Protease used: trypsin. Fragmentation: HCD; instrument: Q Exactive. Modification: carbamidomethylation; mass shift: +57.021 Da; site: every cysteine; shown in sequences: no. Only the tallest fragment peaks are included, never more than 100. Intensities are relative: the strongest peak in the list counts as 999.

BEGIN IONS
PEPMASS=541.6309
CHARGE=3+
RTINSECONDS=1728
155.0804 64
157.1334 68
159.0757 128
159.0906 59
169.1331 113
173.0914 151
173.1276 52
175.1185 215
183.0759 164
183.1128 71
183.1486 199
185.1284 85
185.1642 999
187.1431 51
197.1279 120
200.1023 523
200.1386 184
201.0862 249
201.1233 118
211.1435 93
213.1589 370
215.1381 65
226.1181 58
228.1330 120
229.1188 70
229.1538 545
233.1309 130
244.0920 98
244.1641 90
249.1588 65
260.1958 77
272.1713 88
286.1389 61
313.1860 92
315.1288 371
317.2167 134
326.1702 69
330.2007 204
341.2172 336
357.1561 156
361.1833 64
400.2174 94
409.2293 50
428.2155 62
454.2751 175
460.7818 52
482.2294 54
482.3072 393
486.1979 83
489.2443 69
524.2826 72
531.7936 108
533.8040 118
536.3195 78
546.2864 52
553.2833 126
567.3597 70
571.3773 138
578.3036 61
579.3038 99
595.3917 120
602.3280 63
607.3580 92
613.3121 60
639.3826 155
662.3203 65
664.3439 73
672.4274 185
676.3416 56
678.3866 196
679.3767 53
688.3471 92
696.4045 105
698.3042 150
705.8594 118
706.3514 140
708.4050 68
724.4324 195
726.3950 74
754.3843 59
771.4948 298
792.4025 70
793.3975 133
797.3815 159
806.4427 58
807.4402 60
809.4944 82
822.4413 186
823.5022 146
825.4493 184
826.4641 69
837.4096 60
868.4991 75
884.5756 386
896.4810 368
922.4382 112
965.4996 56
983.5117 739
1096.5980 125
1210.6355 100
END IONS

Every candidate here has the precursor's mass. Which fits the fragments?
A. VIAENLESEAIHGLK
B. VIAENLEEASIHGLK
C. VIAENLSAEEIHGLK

The answer is C. b and y ion matches: 9 for A, 9 for B and 12 for C.

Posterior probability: 99%
Annotation:
185.1642: a2
213.1589: b2
260.1958: y2
315.1288: internal-AEN
317.2167: y3
428.2155: internal-IAEN
454.2751: y4
567.3597: y5
678.3866: y6-H2O
679.3767: y6-NH3
696.4045: y6
705.8594: y13++
807.4402: y7-H2O
825.4493: y7
896.4810: y8
965.4996: y9-H2O
983.5117: y9
1096.5980: y10
1210.6355: y11